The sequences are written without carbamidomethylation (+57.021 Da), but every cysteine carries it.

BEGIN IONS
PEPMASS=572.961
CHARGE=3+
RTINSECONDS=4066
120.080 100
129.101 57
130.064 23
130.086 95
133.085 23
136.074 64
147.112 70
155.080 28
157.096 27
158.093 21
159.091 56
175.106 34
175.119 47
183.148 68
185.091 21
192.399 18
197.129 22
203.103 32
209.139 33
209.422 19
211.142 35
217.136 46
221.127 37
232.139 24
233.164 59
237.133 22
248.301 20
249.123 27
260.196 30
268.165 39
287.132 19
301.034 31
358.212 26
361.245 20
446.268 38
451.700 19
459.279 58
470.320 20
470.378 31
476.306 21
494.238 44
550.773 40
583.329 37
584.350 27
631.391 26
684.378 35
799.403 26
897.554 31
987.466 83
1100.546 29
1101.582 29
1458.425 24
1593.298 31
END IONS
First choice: TTGPLFLGMDTHALSR (0.99)
Calculated mass: 1715.8665 Da | Cleavages seen: 8 of 15 | Protein: Phosphoglucomutase (pgm, A0A0K2GD12) | Species: Nitrospira moscoviensis | Precursor neutral mass: 1715.861 Da
Assignments: 120.080 [imm. F] | 158.093 [y1-NH3] | 175.106 [a2] | 175.119 [y1] | 185.091 [b2-H2O] | 203.103 [b2] | 268.165 [GPL internal] | 358.212 [y3-NH3] | 446.268 [y4] | 494.238 [y9++] | 550.773 [y10++] | 583.329 [y5] | 684.378 [y6] | 799.403 [y7] | 987.466 [y9] | 1100.546 [y10]

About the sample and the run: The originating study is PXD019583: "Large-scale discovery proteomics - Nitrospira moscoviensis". The origin of the sample is Nitrospira moscoviensis. Sample details: run type: fraction series; strain: M-1; genome: NZ_CP011801.1; material: cells; medium: NOB mineral salts medium with nitrite; setting: membrane bioreactor, steady state; extract: soluble protein fraction, high pH reversed-phase fractionated; fraction: high pH fraction 8. Enzyme used for proteolysis: trypsin. The peptides were measured on Q Exactive.